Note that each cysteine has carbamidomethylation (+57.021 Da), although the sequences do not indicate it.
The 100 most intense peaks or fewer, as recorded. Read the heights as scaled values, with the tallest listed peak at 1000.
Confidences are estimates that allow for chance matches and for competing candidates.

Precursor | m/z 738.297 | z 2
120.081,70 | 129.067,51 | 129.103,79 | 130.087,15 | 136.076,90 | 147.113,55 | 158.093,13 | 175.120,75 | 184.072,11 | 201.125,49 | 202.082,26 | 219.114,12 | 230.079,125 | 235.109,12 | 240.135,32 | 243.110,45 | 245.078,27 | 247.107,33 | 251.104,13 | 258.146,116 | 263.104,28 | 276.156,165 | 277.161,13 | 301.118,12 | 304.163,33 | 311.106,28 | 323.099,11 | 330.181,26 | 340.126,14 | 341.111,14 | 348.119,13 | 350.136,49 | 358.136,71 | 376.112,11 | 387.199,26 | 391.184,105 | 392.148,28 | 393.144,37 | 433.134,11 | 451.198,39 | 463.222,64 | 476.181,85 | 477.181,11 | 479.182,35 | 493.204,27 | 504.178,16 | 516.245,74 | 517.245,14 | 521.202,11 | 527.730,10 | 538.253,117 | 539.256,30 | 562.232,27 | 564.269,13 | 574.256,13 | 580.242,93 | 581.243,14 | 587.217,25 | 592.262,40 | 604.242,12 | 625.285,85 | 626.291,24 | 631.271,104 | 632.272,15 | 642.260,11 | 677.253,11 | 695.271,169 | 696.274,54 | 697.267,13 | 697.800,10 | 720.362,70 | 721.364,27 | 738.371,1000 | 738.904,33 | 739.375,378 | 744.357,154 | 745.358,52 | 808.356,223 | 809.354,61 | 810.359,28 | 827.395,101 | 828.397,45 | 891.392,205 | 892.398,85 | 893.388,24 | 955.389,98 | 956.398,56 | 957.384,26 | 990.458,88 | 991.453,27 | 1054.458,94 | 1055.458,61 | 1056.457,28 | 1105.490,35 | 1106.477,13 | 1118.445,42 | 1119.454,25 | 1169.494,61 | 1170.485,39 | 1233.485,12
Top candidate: GANDYM[Oxidation]LDEM[Oxidation]ER (99%)
PTMs: oxidation on M6 and oxidation on M10
Monoisotopic mass: 1474.5704 Da
Bonds covered: 10 of 11
Measured neutral mass: 1474.579 Da
Order not fixed by the main ion series: G1-A2
Assignments: 129.067 [b2], 136.076 [immonium Y], 158.093 [y1-NH3], 175.120 [y1], 243.110 [b3], 301.118 [AND internal], 304.163 [y2], 340.126 [b4-H2O], 341.111 [b4-NH3], 358.136 [b4], 387.199 [y3-CH4SO], 393.144 [NDY internal], 451.198 [y3], 493.204 [a5], 504.178 [b5-NH3], 516.245 [y4-CH4SO], 517.245 [y4-CH4SO isotope], 521.202 [b5], 562.232 [y4-H2O], 580.242 [y4], 581.243 [y4 isotope], 604.242 [b6-CH4SO], 631.271 [y5-CH4SO], 632.272 [y5-CH4SO isotope], 677.253 [y5-H2O], 695.271 [y5], 696.274 [y5 isotope], 744.357 [y6-CH4SO], 745.358 [y6-CH4SO isotope], 808.356 [y6], 809.354 [y6 isotope], 810.359 [y6 2nd isotope], 891.392 [y7-CH4SO], 892.398 [y7-CH4SO isotope], 955.389 [y7], 956.398 [y7 isotope], 1054.458 [y8-CH4SO], 1055.458 [y8-CH4SO isotope], 1056.457 [y8-CH4SO 2nd isotope], 1118.445 [y8], 1119.454 [y8 isotope], 1233.485 [y9]

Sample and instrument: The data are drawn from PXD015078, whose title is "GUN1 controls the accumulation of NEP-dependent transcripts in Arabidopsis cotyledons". Species sampled: Arabidopsis thaliana. Sample conditions: strain: Col-0; genotype: wild type; material: seedlings (cotyledons); treatment: none (no lincomycin); time: 6 days after sowing; extract: soluble protein fraction. Enzymatic digestion was performed using trypsin. Tandem mass spectra were obtained on Q Exactive.